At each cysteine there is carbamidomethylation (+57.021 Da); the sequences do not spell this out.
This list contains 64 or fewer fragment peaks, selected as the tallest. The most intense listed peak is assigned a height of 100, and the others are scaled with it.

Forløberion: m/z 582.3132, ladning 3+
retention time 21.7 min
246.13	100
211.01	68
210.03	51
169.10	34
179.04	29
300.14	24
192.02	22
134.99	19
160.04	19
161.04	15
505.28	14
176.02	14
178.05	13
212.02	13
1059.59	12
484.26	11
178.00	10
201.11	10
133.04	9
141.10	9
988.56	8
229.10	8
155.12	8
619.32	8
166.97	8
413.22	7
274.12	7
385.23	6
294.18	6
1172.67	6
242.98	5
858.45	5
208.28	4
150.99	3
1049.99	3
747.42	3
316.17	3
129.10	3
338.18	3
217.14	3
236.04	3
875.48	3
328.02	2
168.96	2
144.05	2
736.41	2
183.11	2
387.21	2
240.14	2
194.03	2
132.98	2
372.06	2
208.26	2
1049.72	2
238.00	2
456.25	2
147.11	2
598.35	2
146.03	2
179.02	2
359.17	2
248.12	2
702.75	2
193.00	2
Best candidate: CIPAMIAIQKNPNFK, very high, 99%
Modifications: only the fixed ones; Matched intensity: 36%; Bond coverage: 10 of 14; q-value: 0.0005; Precursor neutral mass: 1743.918 Da; Residues whose order the peaks leave open: C1-I2, P3-M5, P12-N13
Labelled peaks: 129.10 -> y1-18, 133.04 -> a1, 147.11 -> y1, 246.13 -> a2, 274.12 -> b2, 294.18 -> y2, 300.14 -> int. PAM, 316.17 -> int. AMI, 359.17 -> int. PNF, 387.21 -> int. AMIA, 413.22 -> int. IPAM, 484.26 -> int. PAMIA, 505.28 -> y4, 619.32 -> y5, 736.41 -> y13^2, 747.42 -> y6, 858.45 -> y7-17, 875.48 -> y7, 988.56 -> y8, 1059.59 -> y9, 1172.67 -> y10

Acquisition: Proteolysis: trypsin. Fragmentation by HCD; spectra measured on Q Exactive HF.